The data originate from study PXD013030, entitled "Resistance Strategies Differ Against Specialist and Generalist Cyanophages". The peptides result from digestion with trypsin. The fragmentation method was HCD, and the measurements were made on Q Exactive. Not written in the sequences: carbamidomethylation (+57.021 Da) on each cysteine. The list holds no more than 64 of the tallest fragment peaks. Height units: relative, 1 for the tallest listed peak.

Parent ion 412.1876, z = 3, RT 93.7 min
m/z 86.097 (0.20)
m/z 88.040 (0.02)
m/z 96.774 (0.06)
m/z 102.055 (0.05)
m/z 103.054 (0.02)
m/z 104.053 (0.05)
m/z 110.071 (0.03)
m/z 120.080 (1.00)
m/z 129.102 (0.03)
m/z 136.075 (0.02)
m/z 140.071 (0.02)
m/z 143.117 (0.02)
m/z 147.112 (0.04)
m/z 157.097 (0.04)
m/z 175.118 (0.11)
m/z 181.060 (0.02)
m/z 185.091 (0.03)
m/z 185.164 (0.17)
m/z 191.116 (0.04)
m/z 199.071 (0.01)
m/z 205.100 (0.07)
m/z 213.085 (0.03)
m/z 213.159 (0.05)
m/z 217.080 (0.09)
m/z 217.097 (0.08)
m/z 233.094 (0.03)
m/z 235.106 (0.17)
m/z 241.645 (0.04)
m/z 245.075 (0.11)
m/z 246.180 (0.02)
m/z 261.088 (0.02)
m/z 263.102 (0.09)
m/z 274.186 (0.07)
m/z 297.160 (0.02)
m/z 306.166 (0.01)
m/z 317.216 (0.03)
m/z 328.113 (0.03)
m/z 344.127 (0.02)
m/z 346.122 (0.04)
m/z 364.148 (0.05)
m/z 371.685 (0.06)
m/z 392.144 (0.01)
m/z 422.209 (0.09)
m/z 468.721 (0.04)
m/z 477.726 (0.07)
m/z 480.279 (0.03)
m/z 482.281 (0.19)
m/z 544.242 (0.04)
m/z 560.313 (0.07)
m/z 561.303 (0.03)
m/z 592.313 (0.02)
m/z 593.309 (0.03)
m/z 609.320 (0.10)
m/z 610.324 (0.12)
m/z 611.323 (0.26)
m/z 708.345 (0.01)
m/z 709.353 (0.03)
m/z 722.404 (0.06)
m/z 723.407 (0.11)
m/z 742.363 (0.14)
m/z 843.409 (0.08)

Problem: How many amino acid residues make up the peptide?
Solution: 10 residues.

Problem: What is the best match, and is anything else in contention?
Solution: FDETMEAHVR
Est. probability: 0.99

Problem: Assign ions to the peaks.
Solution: 120.080 [imm(F)]; 611.323 [y5]; 482.281 [y4]; 235.106 [a2]; 742.363 [y6]; 245.075 [int DE]; 175.118 [y1]; 422.209 [y7 2+]; 263.102 [b2]; 217.080 [int DE-CO]; 843.409 [y7]; 274.186 [y2]; 477.726 [y8-H2O 2+]; 205.100 [int TM-CO]; 371.685 [y6 2+]; 104.053 [imm(M)]; 102.055 [imm(E)]; 364.148 [a3]; 346.122 [int DET]; 544.242 [y9 2+]; 241.645 [y4 2+]; 328.113 [int DET-H2O]; 233.094 [int TM]; 593.309 [y5-H2O]; 110.071 [imm(H)]; 261.088 [int ME]; 297.160 [y5-H2O 2+]; 88.040 [imm(D)]; 392.144 [b3]; 306.166 [y5 2+]
Probable co-eluting peptide: VLEYAVK (2+, m/z 411.24): 147.112 [y1]; 213.159 [b2]; 246.180 [y2]; 317.216 [y3]; 480.279 [y4]; 609.320 [y5]; 722.404 [y6]